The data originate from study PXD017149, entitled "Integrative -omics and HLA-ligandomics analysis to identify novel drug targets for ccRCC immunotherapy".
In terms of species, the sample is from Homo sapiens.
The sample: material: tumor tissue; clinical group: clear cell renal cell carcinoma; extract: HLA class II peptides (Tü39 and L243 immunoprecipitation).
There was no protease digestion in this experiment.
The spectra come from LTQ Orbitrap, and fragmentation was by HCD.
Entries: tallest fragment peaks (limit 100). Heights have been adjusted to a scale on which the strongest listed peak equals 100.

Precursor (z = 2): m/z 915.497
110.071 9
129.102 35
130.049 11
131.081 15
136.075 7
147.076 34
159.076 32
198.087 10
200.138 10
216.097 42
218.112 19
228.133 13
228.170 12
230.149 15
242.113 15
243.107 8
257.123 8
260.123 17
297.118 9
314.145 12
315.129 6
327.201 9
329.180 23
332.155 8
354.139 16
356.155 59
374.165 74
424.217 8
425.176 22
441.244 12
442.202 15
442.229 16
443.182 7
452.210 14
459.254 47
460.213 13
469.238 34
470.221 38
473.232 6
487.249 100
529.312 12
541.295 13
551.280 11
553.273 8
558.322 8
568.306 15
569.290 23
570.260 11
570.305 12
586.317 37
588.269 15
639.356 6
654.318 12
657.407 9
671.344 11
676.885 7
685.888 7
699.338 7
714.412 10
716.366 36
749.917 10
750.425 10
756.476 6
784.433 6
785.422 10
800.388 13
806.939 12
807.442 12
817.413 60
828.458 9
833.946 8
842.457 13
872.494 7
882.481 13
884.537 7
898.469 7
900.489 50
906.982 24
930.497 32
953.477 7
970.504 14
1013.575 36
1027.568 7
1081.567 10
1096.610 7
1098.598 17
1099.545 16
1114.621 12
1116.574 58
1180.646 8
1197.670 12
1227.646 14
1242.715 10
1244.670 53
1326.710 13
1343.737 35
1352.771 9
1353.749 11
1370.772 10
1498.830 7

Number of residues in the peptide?
Peptide length = 16 residues.

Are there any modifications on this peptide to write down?
No reportable modification.

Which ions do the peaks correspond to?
[(130.049, "y1-NH3"), (131.081, "a2"), (147.076, "y1"), (159.076, "b2"), (198.087, "internal-TN-H2O"), (200.138, "internal-NI-CO"), (216.097, "internal-TN"), (218.112, "y2"), (228.133, "internal-NI"), (228.170, "internal-VK"), (230.149, "internal-TK"), (242.113, "b3-H2O"), (243.107, "internal-QN"), (257.123, "internal-QQ"), (260.123, "b3"), (314.145, "y3-H2O"), (315.129, "y3-NH3"), (327.201, "internal-NIV"), (329.180, "internal-TNI"), (332.155, "y3"), (356.155, "b4-H2O"), (374.165, "b4"), (442.202, "y4-H2O"), (443.182, "y4-NH3"), (459.254, "a5"), (460.213, "y4"), (469.238, "b5-H2O"), (470.221, "b5-NH3"), (487.249, "b5"), (529.312, "internal-KWIT"), (558.322, "a6"), (568.306, "b6-H2O"), (569.290, "b6-NH3"), (586.317, "b6"), (588.269, "y5"), (676.885, "b12-H2O^2"), (685.888, "b12^2"), (699.338, "y6-NH3"), (714.412, "b7"), (716.366, "y6"), (749.917, "b13^2"), (750.425, "b13^2 13C"), (800.388, "y7-NH3"), (806.939, "b14^2"), (807.442, "b14^2 13C"), (817.413, "y7"), (833.946, "b15-NH3^2"), (842.457, "b15^2"), (872.494, "a8"), (882.481, "b8-H2O"), (900.489, "b8"), (906.982, "prec-NH3^2"), (930.497, "y8"), (1013.575, "b9"), (1096.610, "b10-H2O"), (1099.545, "y9-NH3"), (1114.621, "b10"), (1116.574, "y9"), (1227.646, "y10-NH3"), (1242.715, "b11"), (1244.670, "y10"), (1326.710, "y11-NH3"), (1343.737, "y11"), (1352.771, "b12-H2O"), (1353.749, "b12-NH3"), (1370.772, "b12"), (1498.830, "b13")]

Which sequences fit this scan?
  SATNIVKWITKQQNAQ | high, 99%

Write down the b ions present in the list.
b2, b3, b4, b5, b6, b7, b8, b9, b10, b11, b12, b13, b14 and b15.

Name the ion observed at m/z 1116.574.
The peak at m/z 1116.574 is assigned to y9, which represents the last 9 residues (WITKQQNAQ), charge 1+.